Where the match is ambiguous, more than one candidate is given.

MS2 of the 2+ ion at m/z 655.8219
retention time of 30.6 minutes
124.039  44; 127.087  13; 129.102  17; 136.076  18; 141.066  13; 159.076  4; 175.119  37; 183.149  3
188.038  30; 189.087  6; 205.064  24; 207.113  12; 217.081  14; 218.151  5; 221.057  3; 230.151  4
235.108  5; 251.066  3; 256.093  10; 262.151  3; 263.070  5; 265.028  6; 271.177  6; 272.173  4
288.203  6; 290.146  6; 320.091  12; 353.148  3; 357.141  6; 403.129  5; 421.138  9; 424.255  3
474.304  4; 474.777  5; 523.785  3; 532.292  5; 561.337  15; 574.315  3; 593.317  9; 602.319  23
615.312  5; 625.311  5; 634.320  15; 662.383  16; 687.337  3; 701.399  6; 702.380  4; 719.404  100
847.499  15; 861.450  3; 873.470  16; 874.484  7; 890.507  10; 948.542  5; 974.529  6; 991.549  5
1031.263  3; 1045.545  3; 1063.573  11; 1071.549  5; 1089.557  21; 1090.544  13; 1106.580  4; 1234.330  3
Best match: GM[+15.9949]DTK[+43.0058]GTSSVIR
Confidence: strong, 90%
Mods: oxidation on M2 and carbamylation on K5; Calculated mass: 1309.6296 Da; Backbone bonds with an ion: 9 of 11; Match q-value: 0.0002
Annotation: y7 (719.40); y1 (175.12); b2 (205.06); y10-NH3 (1089.56); y6 (662.38); y5 (561.34); internal DT (217.08); b2-CH4SO (141.07); b3 (320.09); b3-CH4SO (256.09); y8 (890.51); b4 (421.14); y2 (288.20); y2-NH3 (271.18); b4-CH4SO (357.14); y9-NH3 (974.53); y7-H2O (701.40); internal TS (189.09); internal M[+15.9949]D (263.07); b4-H2O (403.13); y9 (991.55); internal GT (159.08); y10 (1106.58); y4 (474.30); y7-NH3 (702.38)

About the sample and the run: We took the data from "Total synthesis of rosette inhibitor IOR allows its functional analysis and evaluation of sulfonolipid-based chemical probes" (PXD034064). The study examines the function and protein binding partners of the bacterial sulfonolipid IOR-1A, an inhibitor of rosette formation in the choanoflagellate Salpingoeca rosetta. Synthetic photoaffinity IOR probes were applied to live cells or lysates of S. rosetta and of the bacteria Algoriphagus machipongonensis and Echinicola pacifica. After UV crosslinking, probe-bound proteins were enriched and identified by chemical proteomics. enzyme=trypsin.